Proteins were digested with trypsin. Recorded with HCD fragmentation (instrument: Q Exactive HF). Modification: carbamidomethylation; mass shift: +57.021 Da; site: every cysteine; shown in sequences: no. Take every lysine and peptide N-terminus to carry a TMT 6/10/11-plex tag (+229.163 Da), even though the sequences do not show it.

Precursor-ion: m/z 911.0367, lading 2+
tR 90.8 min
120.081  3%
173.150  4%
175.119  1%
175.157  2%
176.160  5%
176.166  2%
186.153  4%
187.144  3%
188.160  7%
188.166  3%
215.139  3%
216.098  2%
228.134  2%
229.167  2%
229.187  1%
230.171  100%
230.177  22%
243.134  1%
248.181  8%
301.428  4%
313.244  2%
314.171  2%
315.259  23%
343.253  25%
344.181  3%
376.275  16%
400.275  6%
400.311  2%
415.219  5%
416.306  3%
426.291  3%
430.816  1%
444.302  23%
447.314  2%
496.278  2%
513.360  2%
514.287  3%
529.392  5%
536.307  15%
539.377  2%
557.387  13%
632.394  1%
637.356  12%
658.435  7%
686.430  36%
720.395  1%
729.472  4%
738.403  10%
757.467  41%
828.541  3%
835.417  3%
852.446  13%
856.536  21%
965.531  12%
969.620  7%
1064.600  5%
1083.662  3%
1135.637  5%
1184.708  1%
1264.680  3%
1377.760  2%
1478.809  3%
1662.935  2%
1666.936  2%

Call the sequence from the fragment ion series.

The precursor sits at m/z 911.0367 with charge 2+, so the neutral mass is 1820.059 Da.

y ions, from the C-terminus, starting at water plus a proton (19.018):
y1 376.275: +357.257 = K(+229.16)
y2 536.307: +160.032 = C(+57.02)
y3 637.356: +101.049 = T
y4 738.403: +101.047 = T
y5 852.446: +114.043 = N
y6 965.531: +113.085 = L/I
y7 1064.600: +99.069 = V
y8 1135.637: +71.037 = A
y9 1264.680: +129.043 = E
y10 1377.760: +113.080 = L/I
y11 1478.809: +101.049 = T
Last y ion to MH+: 342.26 = L/I with the terminal +229.16

b ions in order from the N-terminus, measured from a proton (1.007):
b1 343.253: +342.246 = L/I with the terminal +229.16
b2 444.302: +101.049 = T
b3 557.387: +113.085 = L/I
b4 686.430: +129.043 = E
b5 757.467: +71.037 = A
b6 856.536: +99.069 = V
b7 969.620: +113.084 = L/I
b8 1083.662: +114.042 = N
b9 1184.708: +101.046 = T
From the end of the b ladder to the whole peptide (MH+, less water): 618.35 = an unassigned stretch

Sequence matched: ITLEAVLNTTCK (theoretical mass 1820.048 Da). Caveat: nothing in these steps tells L from I.

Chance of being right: 0.99
Fragment matches: 187.144 = internal-TL-CO, 215.139 = internal-TL, 216.098 = internal-NT, 228.134 = internal-LN, 230.171 = whole tag, 243.134 = internal-LE, 314.171 = internal-LEA, 315.259 = a1, 343.253 = b1, 344.181 = internal-TLE, 376.275 = y1, 415.219 = internal-TLEA, 416.306 = a2, 426.291 = b2-H2O, 444.302 = b2, 529.392 = a3, 536.307 = y2, 539.377 = b3-H2O, 557.387 = b3, 637.356 = y3, 658.435 = a4, 686.430 = b4, 720.395 = y4-H2O, 729.472 = a5, 738.403 = y4, 757.467 = b5, 828.541 = a6, 835.417 = y5-NH3, 852.446 = y5, 856.536 = b6, 965.531 = y6, 969.620 = b7, 1064.600 = y7, 1083.662 = b8, 1135.637 = y8, 1184.708 = b9, 1264.680 = y9, 1377.760 = y10, 1478.809 = y11